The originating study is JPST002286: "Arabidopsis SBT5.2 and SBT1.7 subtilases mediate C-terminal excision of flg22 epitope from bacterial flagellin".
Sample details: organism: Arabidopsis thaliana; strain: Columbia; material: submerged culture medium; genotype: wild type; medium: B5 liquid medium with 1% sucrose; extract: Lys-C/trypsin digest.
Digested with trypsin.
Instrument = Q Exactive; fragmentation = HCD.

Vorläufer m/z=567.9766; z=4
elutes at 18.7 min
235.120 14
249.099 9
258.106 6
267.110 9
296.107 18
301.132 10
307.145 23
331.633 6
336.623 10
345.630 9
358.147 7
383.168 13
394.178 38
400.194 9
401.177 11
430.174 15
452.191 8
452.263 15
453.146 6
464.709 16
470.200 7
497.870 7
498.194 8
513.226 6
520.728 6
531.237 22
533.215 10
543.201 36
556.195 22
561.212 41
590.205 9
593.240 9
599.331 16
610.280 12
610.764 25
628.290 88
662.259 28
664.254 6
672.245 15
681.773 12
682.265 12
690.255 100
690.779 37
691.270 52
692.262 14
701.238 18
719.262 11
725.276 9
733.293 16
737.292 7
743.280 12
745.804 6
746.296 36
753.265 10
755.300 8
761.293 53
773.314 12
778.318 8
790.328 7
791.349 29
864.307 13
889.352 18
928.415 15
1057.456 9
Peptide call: ERDC[+57.0215]EAQC[+57.0215]YEHYPHSC[+57.0215]K (99%)
Modified residues: carbamidomethylation on C4, carbamidomethylation on C8 and carbamidomethylation on C16; Elemental formula: C92H133N29O33S3; Monoisotopic mass: 2267.8783 Da; Error: -0.4 ppm; Cleavages seen: 13 of 16; Measured neutral mass: 2267.877 Da
Annotation: 235.120 int. PH, 249.099 int. EH-H2O, 267.110 int. EH, 301.132 int. HY, 307.145 y2, 336.623 b5-H2O++, 345.630 b5++, 383.168 b3-H2O, 394.178 y3, 401.177 b3, 430.174 int. YEH, 453.146 int. C[+57.0215]YE, 464.709 y7++, 513.226 y4-H2O, 531.237 y4, 533.215 a4, 543.201 b4-H2O, 561.212 b4, 590.205 int. C[+57.0215]YEH, 593.240 int. YEHY, 610.280 y5-H2O, 610.764 y9++, 628.290 y5, 662.259 a5, 672.245 b5-H2O, 681.773 y10-H2O++, 682.265 y10-NH3++, 690.255 b5, 690.779 y10++, 733.293 a6, 743.280 b6-H2O, 745.804 y11-H2O++, 746.296 y11-NH3++, 761.293 b6, 790.328 y12++, 791.349 y6, 889.352 b7, 928.415 y7, 1057.456 y8